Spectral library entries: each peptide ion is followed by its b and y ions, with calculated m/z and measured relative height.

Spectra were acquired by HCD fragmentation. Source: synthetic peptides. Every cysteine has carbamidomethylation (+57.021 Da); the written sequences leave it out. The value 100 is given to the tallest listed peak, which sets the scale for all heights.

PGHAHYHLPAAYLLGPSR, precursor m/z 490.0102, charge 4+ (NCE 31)
576.789|100 "b11^2"
416.225|98 "y4"
658.320|66 "b12^2"
529.309|56 "y5"
359.204|28 "y3"
541.270|23 "b10^2"
714.862|16 "b13^2"
913.443|16 "b8"
457.225|15 "b8^2"
175.119|12 "y1"
180.106|10 "y3^2"
642.393|8 "y6"
265.158|7 "y5^2"
505.751|7 "b9^2"
262.151|6 "y2"
800.359|5 "b7"
1152.570|4 "b11"
208.616|4 "y4^2"
155.081|2 "b2"
384.861|2 "b11^3"

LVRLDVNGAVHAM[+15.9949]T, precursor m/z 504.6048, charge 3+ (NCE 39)
597.372|100 "b5"
120.066|19 "y1"
475.197|15 "y4"
696.440|12 "b6"
369.261|11 "b3"
702.324|8 "y7"
299.190|6 "b5^2"
574.265|5 "y5"
213.160|4 "b2"
338.138|4 "y3"
482.345|3 "b4"
645.302|2 "y6"
267.101|2 "y2"
867.505|2 "b8"
810.483|1 "b7"
938.542|1 "b9"
1037.610|1 "b10"
816.367|1 "y8"
185.134|1 "b3^2"
587.838|1 "b11^2"

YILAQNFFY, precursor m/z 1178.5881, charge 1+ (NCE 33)
277.155|100 "b2"
390.239|82 "b3"
329.150|36 "y2"
461.276|30 "b4"
850.446|25 "b7"
703.377|16 "b6"
589.334|16 "b5"

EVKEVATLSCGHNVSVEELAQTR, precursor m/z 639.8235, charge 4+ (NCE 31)
475.262|100 "y4"
588.346|45 "y5"
717.389|42 "y6"
404.225|41 "y3"
846.432|28 "y7"
806.393|22 "b15^2"
984.970|21 "b18^2"
920.449|19 "b17^2"
762.877|19 "b14^2"
276.167|17 "y2"
855.928|12 "b16^2"
713.343|10 "b13^2"
175.119|10 "y1"
757.409|10 "b7"
843.897|10 "y15^2"
585.324|7 "b5"
229.118|6 "b2"
656.361|6 "b6"
294.677|6 "y5^2"
634.311|5 "y17^3"
486.256|5 "b4"
1032.532|5 "y9"
357.213|4 "b3"
986.481|4 "y18^2"
945.500|3 "y8"
761.042|3 "b21^3"
537.931|3 "b15^3"
238.135|3 "y4^2"
508.921|2 "b14^3"

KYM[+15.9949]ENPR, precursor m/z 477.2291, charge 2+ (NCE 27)
825.356|100 "y6"
662.293|55 "y5"
515.257|11 "y4"
175.119|8 "y1"
386.215|7 "y3"
272.172|6 "y2"

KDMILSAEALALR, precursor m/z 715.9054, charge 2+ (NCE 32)
830.473|100 "y8"
943.557|83 "y9"
1302.709|31 "y12"
175.119|27 "y1"
244.129|27 "b2"
1056.641|24 "y10"
488.254|23 "b4"
672.404|22 "y6"
1187.682|18 "y11"
743.441|16 "y7"
375.170|11 "b3"
688.370|11 "b6"
959.487|10 "b9"
601.338|8 "b5"
288.203|8 "y2"
543.361|8 "y5"

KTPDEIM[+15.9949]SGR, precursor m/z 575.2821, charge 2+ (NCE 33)
920.414|100 "y8"
460.711|74 "y8^2"
823.361|20 "y7"
230.150|19 "b2"
708.334|18 "y6"
511.235|12 "y9^2"
1021.462|12 "y9"
579.292|10 "y5"
466.208|8 "y4"
319.172|4 "y3"
175.119|2 "y1"
442.230|1 "b4"
232.140|1 "y2"

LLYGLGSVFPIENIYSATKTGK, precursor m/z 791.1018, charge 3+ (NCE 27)
906.481|100 "y17^2"
227.175|71 "b2"
784.920|69 "y14^2"
1073.065|69 "y20^2"
991.533|65 "y19^2"
711.385|62 "y13^2"
1421.763|42 "y13"
447.260|31 "b4"
855.457|30 "y8"
877.970|22 "y16^2"
963.023|21 "y18^2"
692.394|18 "y7"
834.454|16 "y15^2"
1129.607|13 "y21^2"
560.344|10 "b5"
390.239|9 "b3"
1211.627|8 "y11"
1568.832|8 "y14"
305.182|8 "y3"
1082.584|8 "y10"
605.362|7 "y6"
950.535|6 "b9"
433.277|5 "y4"
534.325|5 "y5"
617.366|4 "b6"
204.134|4 "y2"
968.541|4 "y9"
428.232|4 "y8^2"
1403.757|4 "b13"
803.466|4 "b8"
1324.711|3 "y12"
541.796|3 "y10^2"
606.317|3 "y11^2"
704.398|2 "b7"
147.113|2 "y1"
1160.671|2 "b11"
1034.062|2 "b19^2"
484.774|1 "y9^2"

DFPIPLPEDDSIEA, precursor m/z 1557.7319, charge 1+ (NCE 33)
875.363|100 "y8"
1085.500|46 "y10"
360.155|38 "b3"
263.103|11 "b2"
473.239|11 "b4"
570.292|8 "b5"
1295.637|6 "y12"
683.376|6 "b6"
988.447|4 "y9"
1198.584|2 "y11"
1226.558|2 "b11"
778.310|1 "y7"
219.098|1 "y2"